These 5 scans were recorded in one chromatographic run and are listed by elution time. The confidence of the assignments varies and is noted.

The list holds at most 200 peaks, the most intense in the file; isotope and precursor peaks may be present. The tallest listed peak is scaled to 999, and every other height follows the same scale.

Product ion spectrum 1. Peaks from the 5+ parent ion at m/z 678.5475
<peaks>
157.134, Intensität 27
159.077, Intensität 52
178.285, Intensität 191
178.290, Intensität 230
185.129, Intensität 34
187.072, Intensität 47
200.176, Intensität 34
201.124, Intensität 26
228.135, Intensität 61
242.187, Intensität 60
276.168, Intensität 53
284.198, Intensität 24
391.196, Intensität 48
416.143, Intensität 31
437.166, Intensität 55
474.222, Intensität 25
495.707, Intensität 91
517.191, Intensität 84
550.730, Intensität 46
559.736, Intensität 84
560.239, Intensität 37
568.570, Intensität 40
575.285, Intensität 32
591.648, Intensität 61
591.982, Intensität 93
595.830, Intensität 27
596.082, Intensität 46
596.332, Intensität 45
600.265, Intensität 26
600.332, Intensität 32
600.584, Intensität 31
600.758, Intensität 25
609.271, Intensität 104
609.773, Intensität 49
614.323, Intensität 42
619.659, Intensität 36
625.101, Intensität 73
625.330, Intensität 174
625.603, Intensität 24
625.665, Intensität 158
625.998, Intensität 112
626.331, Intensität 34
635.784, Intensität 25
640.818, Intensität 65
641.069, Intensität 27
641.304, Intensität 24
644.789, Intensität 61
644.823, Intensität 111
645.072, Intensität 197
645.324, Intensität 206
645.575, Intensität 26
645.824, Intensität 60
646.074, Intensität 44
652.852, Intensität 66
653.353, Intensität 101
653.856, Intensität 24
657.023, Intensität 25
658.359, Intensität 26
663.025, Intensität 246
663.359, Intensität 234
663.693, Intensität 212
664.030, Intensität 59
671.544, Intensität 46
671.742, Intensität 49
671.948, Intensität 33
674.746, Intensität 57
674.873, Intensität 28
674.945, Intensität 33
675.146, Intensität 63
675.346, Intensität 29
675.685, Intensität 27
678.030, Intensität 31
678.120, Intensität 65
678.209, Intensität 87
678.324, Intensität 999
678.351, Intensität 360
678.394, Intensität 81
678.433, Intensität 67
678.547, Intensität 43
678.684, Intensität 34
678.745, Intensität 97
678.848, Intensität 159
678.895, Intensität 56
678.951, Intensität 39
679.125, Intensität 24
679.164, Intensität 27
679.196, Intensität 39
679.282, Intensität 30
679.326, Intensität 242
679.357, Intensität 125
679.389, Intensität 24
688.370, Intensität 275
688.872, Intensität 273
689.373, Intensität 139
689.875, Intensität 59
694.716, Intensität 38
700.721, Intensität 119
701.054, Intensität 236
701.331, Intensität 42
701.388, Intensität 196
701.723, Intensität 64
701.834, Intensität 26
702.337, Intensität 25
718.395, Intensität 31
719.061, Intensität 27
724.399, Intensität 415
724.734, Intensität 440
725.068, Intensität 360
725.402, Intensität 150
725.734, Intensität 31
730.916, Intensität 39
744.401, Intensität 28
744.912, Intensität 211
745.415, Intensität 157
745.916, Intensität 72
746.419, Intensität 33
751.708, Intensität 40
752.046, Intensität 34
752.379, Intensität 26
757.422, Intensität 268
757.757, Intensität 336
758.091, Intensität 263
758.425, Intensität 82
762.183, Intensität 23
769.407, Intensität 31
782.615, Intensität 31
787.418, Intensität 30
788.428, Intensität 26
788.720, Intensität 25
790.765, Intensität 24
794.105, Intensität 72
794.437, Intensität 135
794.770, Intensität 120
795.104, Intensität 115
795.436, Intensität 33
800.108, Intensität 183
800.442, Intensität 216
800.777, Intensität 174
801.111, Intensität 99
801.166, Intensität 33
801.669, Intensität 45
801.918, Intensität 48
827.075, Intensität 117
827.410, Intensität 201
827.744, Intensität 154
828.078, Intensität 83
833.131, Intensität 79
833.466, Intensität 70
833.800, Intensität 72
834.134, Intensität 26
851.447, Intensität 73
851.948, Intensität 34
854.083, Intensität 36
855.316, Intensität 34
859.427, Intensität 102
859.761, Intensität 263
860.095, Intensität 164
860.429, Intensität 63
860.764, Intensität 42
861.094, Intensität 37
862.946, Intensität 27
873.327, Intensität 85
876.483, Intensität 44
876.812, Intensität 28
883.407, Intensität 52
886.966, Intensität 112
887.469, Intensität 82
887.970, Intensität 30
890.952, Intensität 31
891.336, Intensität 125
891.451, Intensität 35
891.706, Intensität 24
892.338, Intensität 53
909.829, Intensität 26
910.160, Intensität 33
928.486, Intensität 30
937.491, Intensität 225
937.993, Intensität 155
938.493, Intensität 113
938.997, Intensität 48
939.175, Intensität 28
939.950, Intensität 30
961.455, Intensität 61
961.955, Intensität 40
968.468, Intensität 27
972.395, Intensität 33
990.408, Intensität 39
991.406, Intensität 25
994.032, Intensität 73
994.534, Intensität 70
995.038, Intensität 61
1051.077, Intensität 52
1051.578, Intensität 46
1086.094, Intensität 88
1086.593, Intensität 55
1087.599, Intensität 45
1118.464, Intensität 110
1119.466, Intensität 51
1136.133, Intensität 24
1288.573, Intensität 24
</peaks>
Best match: DANDTGSTEVQVALLTAQINH(+15.99)LQGHFAEHKK [0.10]; DANDTGSTEVQVALLTAQINHLQGH(+15.99)FAEHKK [0.10]; DANDTGSTEVQVALLTAQINHLQGHFAEH(+15.99)KK [0.10]
What each peak is under the best match:
159.077 a2
187.072 b2
416.143 b4
517.191 b5
591.982 y15+++
674.945 precursor-H2O^5
675.146 precursor-NH3^5
675.346 precursor-NH3^5 13C
678.547 precursor^5
678.745 precursor^5 13C
678.951 precursor^5 13C2
701.054 y18+++
701.388 y18+++ 13C
701.723 y18+++ 13C2
873.327 b9-H2O
876.483 y23+++
876.812 y23+++ 13C
891.336 b9
892.338 b9 13C
939.175 y25+++
972.395 b10-H2O
990.408 b10
991.406 b10 13C
1051.077 y18++
1051.578 y18++ 13C
1118.464 b11
1119.466 b11 13C
1136.133 y20++
1288.573 b13

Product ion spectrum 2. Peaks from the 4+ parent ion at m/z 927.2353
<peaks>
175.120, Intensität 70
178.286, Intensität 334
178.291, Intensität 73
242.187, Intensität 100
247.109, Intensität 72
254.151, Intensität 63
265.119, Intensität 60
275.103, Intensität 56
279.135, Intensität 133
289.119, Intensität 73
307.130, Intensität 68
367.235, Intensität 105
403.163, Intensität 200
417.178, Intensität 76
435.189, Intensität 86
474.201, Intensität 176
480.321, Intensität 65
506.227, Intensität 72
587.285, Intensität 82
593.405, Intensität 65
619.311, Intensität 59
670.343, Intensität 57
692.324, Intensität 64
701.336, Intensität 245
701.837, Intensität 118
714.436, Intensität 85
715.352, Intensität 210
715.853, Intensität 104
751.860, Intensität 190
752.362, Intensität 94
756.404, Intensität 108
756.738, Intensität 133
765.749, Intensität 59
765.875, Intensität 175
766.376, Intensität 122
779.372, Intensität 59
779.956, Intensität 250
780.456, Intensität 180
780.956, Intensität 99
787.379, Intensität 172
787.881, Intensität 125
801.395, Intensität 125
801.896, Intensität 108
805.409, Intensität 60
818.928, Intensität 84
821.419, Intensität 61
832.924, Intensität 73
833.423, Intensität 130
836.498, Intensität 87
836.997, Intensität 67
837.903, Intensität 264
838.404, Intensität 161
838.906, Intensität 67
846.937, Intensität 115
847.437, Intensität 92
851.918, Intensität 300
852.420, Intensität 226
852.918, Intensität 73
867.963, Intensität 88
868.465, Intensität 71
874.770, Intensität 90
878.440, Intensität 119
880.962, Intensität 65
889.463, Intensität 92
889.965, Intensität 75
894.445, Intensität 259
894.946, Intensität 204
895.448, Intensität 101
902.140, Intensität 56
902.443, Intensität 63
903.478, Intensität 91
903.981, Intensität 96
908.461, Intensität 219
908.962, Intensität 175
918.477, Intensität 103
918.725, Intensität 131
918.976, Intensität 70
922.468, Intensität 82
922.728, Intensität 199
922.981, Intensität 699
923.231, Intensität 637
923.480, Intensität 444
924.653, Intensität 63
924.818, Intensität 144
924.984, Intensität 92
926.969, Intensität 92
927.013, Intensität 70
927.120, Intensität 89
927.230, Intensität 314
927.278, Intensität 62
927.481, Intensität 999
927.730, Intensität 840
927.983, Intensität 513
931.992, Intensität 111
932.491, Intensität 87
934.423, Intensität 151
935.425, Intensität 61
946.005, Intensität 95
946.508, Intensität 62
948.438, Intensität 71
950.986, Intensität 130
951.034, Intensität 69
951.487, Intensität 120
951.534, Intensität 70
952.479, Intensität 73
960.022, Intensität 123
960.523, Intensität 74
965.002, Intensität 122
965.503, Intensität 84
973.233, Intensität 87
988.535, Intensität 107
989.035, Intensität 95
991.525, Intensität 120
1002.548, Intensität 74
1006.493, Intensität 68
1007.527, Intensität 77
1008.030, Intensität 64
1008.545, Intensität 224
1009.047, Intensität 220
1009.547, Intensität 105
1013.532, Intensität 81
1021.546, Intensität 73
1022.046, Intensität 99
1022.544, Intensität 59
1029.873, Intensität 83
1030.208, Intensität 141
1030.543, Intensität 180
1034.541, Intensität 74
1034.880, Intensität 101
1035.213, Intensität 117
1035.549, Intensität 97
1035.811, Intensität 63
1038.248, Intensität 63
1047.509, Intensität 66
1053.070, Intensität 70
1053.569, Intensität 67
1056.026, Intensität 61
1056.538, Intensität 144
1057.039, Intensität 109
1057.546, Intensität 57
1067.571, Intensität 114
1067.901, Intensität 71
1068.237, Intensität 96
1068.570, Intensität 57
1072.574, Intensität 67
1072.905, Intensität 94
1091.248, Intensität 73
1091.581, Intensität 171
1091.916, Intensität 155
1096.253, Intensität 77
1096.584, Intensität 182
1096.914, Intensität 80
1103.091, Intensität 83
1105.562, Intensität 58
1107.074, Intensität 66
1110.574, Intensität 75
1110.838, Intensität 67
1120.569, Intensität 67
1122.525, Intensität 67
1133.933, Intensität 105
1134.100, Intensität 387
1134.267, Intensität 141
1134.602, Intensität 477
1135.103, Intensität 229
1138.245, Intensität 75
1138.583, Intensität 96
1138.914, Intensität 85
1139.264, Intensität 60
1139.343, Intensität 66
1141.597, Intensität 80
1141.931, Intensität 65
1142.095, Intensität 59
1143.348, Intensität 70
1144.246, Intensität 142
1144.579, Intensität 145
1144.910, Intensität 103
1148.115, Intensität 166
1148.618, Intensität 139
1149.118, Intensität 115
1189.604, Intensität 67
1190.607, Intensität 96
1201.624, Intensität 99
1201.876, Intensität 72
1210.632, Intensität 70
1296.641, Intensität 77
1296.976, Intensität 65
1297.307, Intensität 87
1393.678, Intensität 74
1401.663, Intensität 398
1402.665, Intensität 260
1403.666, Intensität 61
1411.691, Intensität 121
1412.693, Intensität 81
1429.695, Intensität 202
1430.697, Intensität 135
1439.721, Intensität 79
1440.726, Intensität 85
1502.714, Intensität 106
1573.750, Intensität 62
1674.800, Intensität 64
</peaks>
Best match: E(+14.02)YQAIE(+14.02)QLAEHVPGVLLLTATPEQLGMESHFAR [0.30]; E(+14.02)YQAIEQLAE(+14.02)HVPGVLLLTATPEQLGMESHFAR [0.10]
What each peak is under the best match:
175.120 y1
254.151 int(VPG)
279.135 a2
289.119 b2-H2O
307.130 b2
367.235 int(PGVL)
417.178 b3-H2O
435.189 b3
480.321 int(PGVLL)
506.227 b4
593.405 int(PGVLLL)
619.311 b5
692.324 y12-H2O++
701.336 y12++
701.837 y12++ 13C
751.860 y13++
752.362 y13++ 13C
756.404 y21+++
756.738 y21+++ 13C
787.379 y14++
787.881 y14++ 13C
837.903 y15++
838.404 y15++ 13C
838.906 y15++ 13C2
846.937 b15++
847.437 b15++ 13C
894.445 y16++
894.946 y16++ 13C
895.448 y16++ 13C2
903.478 b16++
903.981 b16++ 13C
922.728 precursor-H2O++++
922.981 precursor-NH3++++
923.231 precursor-NH3++++ 13C
923.480 precursor-NH3++++ 13C2
927.230 precursor++++
927.481 precursor++++ 13C
927.730 precursor++++ 13C2
927.983 precursor++++ 13C3
934.423 y8
935.425 y8 13C
950.986 y17++
951.487 y17++ 13C
960.022 b17++
960.523 b17++ 13C
1007.527 y18++
1008.030 y18++ 13C
1029.873 y28+++
1030.208 y28+++ 13C
1030.543 y28+++ 13C2
1047.509 y9
1056.538 b9-H2O
1057.546 b9-H2O 13C
1067.571 y29+++
1067.901 y29+++ 13C
1068.237 y29+++ 13C2
1068.570 y29+++ 13C3
1091.248 y30+++
1091.581 y30+++ 13C
1091.916 y30+++ 13C2
1133.933 y31+++
1134.100 y21++
1134.267 y31+++ 13C
1134.602 y31+++ 13C2
1401.663 y12
1402.665 y12 13C
1403.666 y12 13C2
1439.721 b12
1440.726 b12 13C
1502.714 y13
1573.750 y14
1674.800 y15

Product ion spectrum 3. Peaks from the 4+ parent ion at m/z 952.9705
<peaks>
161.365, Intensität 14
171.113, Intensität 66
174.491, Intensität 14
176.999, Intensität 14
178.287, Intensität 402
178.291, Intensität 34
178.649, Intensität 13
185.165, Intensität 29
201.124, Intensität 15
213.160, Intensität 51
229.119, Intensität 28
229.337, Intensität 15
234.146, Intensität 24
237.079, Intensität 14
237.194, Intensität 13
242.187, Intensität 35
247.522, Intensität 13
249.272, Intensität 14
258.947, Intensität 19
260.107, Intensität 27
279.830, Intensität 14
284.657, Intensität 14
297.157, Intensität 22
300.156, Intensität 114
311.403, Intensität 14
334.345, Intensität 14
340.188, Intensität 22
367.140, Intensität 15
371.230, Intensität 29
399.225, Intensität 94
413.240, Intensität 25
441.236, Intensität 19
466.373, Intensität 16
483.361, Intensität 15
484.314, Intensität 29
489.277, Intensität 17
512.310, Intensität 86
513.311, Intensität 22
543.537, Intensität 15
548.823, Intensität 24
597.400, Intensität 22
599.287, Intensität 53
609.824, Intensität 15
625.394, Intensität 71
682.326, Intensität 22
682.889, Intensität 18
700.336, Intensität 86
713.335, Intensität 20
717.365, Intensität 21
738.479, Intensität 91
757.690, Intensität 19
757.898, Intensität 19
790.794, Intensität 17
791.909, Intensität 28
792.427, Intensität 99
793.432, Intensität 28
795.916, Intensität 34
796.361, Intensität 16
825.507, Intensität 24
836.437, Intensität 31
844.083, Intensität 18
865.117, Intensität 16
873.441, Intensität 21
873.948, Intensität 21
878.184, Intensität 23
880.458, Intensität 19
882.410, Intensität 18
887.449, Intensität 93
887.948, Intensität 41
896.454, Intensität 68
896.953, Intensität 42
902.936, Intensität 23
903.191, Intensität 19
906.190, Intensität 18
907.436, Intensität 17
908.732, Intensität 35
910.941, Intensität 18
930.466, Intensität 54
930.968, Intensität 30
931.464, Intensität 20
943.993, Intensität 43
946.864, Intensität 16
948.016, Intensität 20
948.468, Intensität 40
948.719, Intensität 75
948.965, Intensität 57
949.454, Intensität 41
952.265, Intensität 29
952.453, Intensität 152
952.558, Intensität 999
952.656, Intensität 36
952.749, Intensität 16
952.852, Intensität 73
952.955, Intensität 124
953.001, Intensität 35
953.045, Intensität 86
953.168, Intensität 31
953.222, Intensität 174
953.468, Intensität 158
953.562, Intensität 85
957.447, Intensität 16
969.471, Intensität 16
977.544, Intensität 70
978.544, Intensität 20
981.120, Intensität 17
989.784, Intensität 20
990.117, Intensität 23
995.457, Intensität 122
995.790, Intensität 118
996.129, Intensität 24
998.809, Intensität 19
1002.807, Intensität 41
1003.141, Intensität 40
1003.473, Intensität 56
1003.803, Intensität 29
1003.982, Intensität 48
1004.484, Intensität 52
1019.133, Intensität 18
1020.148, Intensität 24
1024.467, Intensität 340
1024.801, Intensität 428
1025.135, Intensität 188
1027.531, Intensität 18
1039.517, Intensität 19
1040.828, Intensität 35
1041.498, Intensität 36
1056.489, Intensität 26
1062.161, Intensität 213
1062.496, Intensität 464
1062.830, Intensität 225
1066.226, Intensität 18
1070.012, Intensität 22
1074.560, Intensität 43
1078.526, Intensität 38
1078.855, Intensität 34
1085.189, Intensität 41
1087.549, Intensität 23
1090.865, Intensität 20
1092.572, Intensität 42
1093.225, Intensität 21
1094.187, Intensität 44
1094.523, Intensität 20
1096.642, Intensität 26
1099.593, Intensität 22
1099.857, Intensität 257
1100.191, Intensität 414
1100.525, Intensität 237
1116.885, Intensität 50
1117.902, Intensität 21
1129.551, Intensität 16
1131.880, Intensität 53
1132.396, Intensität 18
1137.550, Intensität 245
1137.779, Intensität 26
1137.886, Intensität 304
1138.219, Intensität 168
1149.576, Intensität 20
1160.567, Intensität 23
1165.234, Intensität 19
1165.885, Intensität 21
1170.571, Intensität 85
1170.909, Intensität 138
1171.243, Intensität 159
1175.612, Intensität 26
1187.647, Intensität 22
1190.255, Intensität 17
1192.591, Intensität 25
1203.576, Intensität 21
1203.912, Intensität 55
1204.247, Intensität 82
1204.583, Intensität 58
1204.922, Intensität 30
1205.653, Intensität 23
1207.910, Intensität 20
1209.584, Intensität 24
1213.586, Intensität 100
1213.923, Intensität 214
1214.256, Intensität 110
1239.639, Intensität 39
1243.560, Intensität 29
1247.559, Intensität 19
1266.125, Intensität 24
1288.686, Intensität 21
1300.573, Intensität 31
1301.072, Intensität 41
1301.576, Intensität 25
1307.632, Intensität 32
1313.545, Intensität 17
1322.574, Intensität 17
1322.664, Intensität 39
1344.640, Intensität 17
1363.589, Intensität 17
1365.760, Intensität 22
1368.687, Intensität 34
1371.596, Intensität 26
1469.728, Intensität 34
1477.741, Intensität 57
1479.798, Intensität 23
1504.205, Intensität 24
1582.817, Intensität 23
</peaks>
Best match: GIEVLLLSDRIDEW(+31.99)M(+15.99)MNYLTEFDGKPFQSVSK [0.45]; GIEVLLLSDRIDEW(+31.99)MM(+15.99)NYLTEFDGKPFQSVSK [0.40]
Protein: Chaperone protein HtpG (htpG, P0A6Z5)
Protein positions: 454-485
What each peak is under the best match:
171.113 b2
185.165 int(VL-CO)
201.124 int(LS)
213.160 int(VL)
229.119 int(EV)
234.146 y2
300.156 b3
371.230 a4
399.225 b4
484.314 a5
489.277 y9++
512.310 b5
513.311 b5 13C
548.823 b10++
597.400 a6
625.394 b6
713.335 y18+++
738.479 b7
791.909 y14++
792.427 y7
793.432 y7 13C
825.507 b8
836.437 b14++
873.441 y15++
873.948 y15++ 13C
878.184 y29++++
930.466 y16++
930.968 y16++ 13C
931.464 y16++ 13C2
948.468 precursor-H2O++++
948.719 precursor-NH3++++
948.965 precursor-NH3++++ 13C
977.544 y9
978.544 y9 13C
995.457 y24+++
995.790 y24+++ 13C
996.129 y24+++ 13C2
1024.467 y25+++
1024.801 y25+++ 13C
1025.135 y25+++ 13C2
1062.161 y26+++
1062.496 y26+++ 13C
1062.830 y26+++ 13C2
1074.560 y10-H2O
1092.572 y10
1096.642 b10
1099.857 y27+++
1100.191 y27+++ 13C
1100.525 y27+++ 13C2
1137.550 y28+++
1137.886 y28+++ 13C
1138.219 y28+++ 13C2
1170.571 b19++
1213.586 y30+++
1213.923 y30+++ 13C
1214.256 y30+++ 13C2
1239.639 y11
1300.573 y21++
1301.072 y21++ 13C
1301.576 y21++ 13C2
1368.687 y12
1469.728 y13
1582.817 y14

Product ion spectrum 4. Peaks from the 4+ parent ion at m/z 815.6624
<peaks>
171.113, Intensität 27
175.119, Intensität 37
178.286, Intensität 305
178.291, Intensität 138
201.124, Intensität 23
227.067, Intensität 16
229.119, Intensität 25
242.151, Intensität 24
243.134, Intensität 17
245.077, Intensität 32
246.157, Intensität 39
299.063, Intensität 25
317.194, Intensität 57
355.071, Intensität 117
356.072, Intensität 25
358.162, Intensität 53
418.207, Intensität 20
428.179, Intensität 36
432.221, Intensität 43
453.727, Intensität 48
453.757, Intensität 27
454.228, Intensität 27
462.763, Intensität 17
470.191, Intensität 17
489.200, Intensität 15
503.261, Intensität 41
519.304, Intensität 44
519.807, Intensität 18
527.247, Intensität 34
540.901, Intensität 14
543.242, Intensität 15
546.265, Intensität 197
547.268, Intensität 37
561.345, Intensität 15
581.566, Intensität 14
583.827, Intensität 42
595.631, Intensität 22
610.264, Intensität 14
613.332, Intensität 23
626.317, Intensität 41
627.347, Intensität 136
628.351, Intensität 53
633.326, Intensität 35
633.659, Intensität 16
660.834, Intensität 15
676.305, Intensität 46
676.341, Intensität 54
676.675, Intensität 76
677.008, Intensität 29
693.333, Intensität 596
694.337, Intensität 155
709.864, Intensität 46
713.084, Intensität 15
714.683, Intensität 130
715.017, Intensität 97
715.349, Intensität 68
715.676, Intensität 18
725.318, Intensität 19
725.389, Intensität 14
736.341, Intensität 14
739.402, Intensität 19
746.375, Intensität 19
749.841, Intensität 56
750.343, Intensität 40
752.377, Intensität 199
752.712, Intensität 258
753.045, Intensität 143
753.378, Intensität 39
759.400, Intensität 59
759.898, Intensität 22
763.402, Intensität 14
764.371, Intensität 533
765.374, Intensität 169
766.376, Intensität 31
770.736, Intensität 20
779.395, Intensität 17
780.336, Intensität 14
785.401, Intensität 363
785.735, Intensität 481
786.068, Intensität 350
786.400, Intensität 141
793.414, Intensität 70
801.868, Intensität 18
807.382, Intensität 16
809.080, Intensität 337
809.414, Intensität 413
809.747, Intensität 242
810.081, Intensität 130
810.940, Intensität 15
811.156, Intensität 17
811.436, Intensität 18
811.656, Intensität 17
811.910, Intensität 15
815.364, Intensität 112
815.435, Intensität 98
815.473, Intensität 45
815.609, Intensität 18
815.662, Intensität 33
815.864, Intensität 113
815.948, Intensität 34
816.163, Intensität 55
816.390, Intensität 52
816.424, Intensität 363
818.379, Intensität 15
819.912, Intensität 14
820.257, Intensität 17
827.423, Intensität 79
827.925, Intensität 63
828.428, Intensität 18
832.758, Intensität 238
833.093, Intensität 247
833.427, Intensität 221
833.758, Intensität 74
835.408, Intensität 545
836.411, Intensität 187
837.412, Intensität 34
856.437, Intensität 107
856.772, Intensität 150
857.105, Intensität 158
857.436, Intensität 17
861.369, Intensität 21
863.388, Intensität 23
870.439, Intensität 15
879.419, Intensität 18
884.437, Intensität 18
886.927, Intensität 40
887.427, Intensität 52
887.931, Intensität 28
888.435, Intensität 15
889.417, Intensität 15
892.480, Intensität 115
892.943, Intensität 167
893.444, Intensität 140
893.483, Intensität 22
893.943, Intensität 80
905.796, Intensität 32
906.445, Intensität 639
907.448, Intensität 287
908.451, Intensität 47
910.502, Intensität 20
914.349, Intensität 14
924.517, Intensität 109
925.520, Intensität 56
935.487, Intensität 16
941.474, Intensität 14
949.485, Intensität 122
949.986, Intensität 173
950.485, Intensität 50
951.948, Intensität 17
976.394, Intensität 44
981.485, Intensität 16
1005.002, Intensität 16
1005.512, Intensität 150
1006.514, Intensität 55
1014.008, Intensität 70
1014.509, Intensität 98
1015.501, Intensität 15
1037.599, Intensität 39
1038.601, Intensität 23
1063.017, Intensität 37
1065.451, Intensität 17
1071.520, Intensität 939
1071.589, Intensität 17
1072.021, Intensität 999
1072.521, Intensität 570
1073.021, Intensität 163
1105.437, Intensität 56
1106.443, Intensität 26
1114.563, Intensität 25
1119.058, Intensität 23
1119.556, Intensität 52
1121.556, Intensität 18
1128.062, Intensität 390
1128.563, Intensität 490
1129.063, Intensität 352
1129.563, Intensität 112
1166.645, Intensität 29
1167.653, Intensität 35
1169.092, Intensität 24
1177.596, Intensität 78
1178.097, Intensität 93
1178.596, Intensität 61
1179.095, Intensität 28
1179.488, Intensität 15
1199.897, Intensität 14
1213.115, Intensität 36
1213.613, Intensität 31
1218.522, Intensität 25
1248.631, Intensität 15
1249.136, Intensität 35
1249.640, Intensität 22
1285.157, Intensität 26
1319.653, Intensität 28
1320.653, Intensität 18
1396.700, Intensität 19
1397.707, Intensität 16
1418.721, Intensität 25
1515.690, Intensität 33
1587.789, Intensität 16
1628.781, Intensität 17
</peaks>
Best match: RVE(+14.02)IDPSLLEDDKEMLEDLVAAAFNDAAR [0.45]; R(+14.02)VEIDPSLLEDDKEMLEDLVAAAFNDAAR [0.25]; RVEID(+14.02)PSLLEDDKEMLEDLVAAAFNDAAR [0.20]
Protein: Nucleoid-associated protein YbaB (ybaB, P0A8B7)
Protein positions: 54-82
What each peak is under the best match:
171.113 int(VA)
175.119 y1
201.124 int(SL)
227.067 int(ED-H2O)
229.119 int(ID)
242.151 int(VAA)
243.134 int(VE(+14.02))
245.077 int(ED)
246.157 y2
317.194 y3
358.162 int(LED)
418.207 y8++
432.221 y4
453.727 y9++
453.757 b8-H2O++
454.228 y9++ 13C
462.763 b8++
489.200 int(MLED)
503.261 y10++
519.304 b9++
519.807 b9++ 13C
546.265 y5
547.268 y5 13C
583.827 b10++
595.631 b15+++
627.347 b5
628.351 b5 13C
633.326 b16+++
633.659 b16+++ 13C
676.305 y6-NH3
676.341 b17+++
676.675 b17+++ 13C
677.008 b17+++ 13C2
693.333 y6
694.337 y6 13C
714.683 b18+++
715.017 b18+++ 13C
715.349 b18+++ 13C2
752.377 b19+++
752.712 b19+++ 13C
753.045 b19+++ 13C2
753.378 b19+++ 13C3
764.371 y7
765.374 y7 13C
766.376 y7 13C2
785.401 b20+++
785.735 b20+++ 13C
786.068 b20+++ 13C2
786.400 b20+++ 13C3
809.080 b21+++
809.414 b21+++ 13C
809.747 b21+++ 13C2
810.081 b21+++ 13C3
811.156 precursor-H2O++++
811.436 b7
815.662 precursor++++
818.379 y8-NH3
827.423 b14++
827.925 b14++ 13C
828.428 b14++ 13C2
832.758 b22+++
833.093 b22+++ 13C
833.427 b22+++ 13C2
833.758 b22+++ 13C3
835.408 y8
836.411 y8 13C
837.412 y8 13C2
856.437 b23+++
856.772 b23+++ 13C
857.105 b23+++ 13C2
857.436 b23+++ 13C3
884.437 b15-NH3++
889.417 y9-NH3
892.943 b15++
893.444 b15++ 13C
893.943 b15++ 13C2
906.445 y9
907.448 y9 13C
908.451 y9 13C2
924.517 b8
925.520 b8 13C
949.485 b16++
949.986 b16++ 13C
950.485 b16++ 13C2
1005.002 b17-H2O++
1005.512 y10
1006.514 y10 13C
1014.008 b17++
1014.509 b17++ 13C
1037.599 b9
1038.601 b9 13C
1071.520 b18++
1072.021 b18++ 13C
1072.521 b18++ 13C2
1073.021 b18++ 13C3
1119.058 b19-H2O++
1119.556 b19-NH3++
1128.062 b19++
1128.563 b19++ 13C
1129.063 b19++ 13C2
1129.563 b19++ 13C3
1166.645 b10
1167.653 b10 13C
1169.092 b20-NH3++
1177.596 b20++
1178.097 b20++ 13C
1178.596 b20++ 13C2
1179.095 b20++ 13C3
1213.115 b21++
1213.613 b21++ 13C
1248.631 b22++
1249.136 b22++ 13C
1249.640 b22++ 13C2
1396.700 b12
1397.707 b12 13C

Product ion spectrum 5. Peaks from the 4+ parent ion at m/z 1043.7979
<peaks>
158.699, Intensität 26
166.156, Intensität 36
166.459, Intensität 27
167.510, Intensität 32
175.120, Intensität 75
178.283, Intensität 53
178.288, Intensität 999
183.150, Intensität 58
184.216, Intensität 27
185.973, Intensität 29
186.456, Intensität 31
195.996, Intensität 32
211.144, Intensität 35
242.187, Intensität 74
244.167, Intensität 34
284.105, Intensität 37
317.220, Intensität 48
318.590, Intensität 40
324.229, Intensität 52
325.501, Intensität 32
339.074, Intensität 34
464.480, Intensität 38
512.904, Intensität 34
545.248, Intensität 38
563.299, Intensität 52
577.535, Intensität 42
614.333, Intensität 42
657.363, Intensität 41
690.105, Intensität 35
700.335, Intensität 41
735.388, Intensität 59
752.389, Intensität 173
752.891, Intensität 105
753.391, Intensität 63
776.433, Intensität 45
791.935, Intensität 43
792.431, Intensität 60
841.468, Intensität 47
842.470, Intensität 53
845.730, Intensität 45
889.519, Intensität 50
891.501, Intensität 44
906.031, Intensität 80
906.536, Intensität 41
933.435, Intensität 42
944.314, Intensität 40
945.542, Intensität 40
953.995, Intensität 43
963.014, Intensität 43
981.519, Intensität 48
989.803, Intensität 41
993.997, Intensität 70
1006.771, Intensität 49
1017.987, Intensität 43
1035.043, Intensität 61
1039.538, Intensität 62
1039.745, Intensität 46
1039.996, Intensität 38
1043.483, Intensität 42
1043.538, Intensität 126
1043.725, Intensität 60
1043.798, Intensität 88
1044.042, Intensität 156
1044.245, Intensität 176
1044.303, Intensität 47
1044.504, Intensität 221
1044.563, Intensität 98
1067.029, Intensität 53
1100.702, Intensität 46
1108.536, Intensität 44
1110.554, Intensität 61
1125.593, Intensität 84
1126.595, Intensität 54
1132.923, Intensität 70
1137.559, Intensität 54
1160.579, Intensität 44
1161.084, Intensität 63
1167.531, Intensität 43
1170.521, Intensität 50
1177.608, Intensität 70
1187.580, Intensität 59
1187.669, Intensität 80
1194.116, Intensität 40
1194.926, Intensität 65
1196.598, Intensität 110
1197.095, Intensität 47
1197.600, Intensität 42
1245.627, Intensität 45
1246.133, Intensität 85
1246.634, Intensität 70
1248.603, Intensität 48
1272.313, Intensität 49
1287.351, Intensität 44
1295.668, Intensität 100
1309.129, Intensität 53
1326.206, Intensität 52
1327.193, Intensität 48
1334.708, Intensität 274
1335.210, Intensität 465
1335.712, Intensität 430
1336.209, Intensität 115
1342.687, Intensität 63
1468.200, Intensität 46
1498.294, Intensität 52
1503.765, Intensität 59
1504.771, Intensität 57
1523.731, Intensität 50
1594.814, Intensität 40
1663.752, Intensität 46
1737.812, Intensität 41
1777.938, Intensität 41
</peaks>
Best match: AIEMAGIEKDQIGLIVVATTSATHAFPSAAC(+57.02)QIQSMLGIK picked at isotope +1 [0.60]
What each peak is:
242.187 y2-H2O
317.220 y3
735.388 b14++
752.389 y14++
752.891 y14++ 13C
753.391 y14++ 13C2
776.433 y7
791.935 b15++
792.431 b15++ 13C
841.468 b16++
889.519 y8
1160.579 y22++
1161.084 y22++ 13C
1177.608 y10
1187.580 y23-NH3++
1245.627 y24++
1246.133 y24++ 13C
1246.634 y24++ 13C2
1326.206 b26-NH3++
1334.708 b26++
1335.210 b26++ 13C
1335.712 b26++ 13C2
1336.209 b26++ 13C3
1503.765 y14
1504.771 y14 13C

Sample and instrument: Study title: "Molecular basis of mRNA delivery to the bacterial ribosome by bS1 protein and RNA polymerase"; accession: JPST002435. This sample is of Escherichia coli origin. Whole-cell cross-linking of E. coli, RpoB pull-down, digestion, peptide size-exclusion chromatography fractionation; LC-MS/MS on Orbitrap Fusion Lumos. Enzyme: trypsin. The fragmentation method was HCD, and the measurements were made on Orbitrap Fusion Lumos.